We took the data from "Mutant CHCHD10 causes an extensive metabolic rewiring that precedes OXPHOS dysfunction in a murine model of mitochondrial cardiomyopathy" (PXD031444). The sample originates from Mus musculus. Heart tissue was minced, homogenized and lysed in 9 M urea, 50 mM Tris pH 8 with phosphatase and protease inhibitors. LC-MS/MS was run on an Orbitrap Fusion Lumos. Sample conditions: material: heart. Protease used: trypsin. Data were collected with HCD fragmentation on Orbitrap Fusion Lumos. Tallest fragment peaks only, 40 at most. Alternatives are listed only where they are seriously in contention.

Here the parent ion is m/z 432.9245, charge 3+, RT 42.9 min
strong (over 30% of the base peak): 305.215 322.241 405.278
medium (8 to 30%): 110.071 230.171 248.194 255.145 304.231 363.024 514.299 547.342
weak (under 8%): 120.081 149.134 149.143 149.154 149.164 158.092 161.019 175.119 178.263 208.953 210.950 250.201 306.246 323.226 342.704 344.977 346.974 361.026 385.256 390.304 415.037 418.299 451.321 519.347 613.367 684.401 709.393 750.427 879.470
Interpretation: [TMTpro]-LEHVELPR, confident, 99%
Calculated monoisotopic mass: 1295.7522 Da
Mass error: -0.4 ppm
Matched intensity: 36%
Bonds covered: 6 of 7
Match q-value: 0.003
Species: Mus musculus
Residues the ladder does not order: L6-P7
Peaks accounted for: {"imm H": 110.071, "y1-NH3": 158.092, "y1": 175.119, "y2-NH3": 255.145, "tag ion": 305.215, "b3++": 342.704, "y3": 385.256, "a1": 390.304, "b1": 418.299, "y4": 514.299, "a2": 519.347, "b2": 547.342, "y5": 613.367, "b3": 684.401, "y6": 750.427, "y7": 879.470}